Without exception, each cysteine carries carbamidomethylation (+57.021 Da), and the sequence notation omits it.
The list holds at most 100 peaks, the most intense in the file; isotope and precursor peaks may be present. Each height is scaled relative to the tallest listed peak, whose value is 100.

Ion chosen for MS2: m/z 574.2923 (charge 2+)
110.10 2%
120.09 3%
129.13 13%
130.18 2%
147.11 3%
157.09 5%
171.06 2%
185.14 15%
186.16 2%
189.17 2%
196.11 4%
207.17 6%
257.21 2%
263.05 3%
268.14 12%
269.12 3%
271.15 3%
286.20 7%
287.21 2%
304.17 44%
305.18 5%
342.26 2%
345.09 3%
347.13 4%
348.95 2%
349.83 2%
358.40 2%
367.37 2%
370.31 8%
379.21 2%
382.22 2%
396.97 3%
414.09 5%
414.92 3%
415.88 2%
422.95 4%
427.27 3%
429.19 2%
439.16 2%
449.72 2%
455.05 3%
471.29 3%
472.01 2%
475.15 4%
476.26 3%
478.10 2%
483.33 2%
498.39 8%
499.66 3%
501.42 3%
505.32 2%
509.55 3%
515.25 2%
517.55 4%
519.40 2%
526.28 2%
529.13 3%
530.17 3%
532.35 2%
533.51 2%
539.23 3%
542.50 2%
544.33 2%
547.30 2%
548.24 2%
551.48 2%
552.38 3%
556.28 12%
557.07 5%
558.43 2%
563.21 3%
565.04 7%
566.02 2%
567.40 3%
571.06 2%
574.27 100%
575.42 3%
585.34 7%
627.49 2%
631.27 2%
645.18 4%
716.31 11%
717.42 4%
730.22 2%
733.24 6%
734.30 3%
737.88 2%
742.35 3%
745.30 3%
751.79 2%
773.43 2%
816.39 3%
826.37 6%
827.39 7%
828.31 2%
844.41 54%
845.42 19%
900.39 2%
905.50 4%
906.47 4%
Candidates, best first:
1) KAAVGASMQPST [near certain, 99%]
Chemical formula: C47H82N14O17S; Theoretical neutral mass: 1146.5703 Da; Precursor mass error: -0.2 ppm; Intensity explained: 35%; Protein: 28S rRNA (cytosine-C(5))-methyltransferase (Nsun5, Q8K4F6); Location: 454-465; Taxon: Mus musculus; Observed mass: 1146.570 Da; Order not shown by the fragments: K1-A3
Fragment ions: 120.09 = y1, 207.17 = y2, 304.17 = y3, 563.21 = y5, 271.15 = b3, 370.31 = b4, 427.27 = b5, 498.39 = b6, 585.34 = b7, 716.31 = b8, 844.41 = b9, 286.20 = y3-H2O, 567.40 = b7-H2O, 826.37 = b9-H2O, 827.39 = b9-NH3, 342.26 = a4, 717.42 = b8 isotope, 828.31 = b9-NH3 isotope, 845.42 = b9 isotope

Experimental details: Organism of origin: Mus musculus. Sample conditions: material: foetal testis; time: embryonic day 16.5; genotype: wild type; treatment: benzonase; extract: anti-HA immunoprecipitation. Proteins were subjected to digestion with trypsin. Mass spectrometer: Orbitrap Fusion Lumos. Fragmentation method: HCD. Low-resolution MS/MS; allow 0.5 m/z on fragment masses.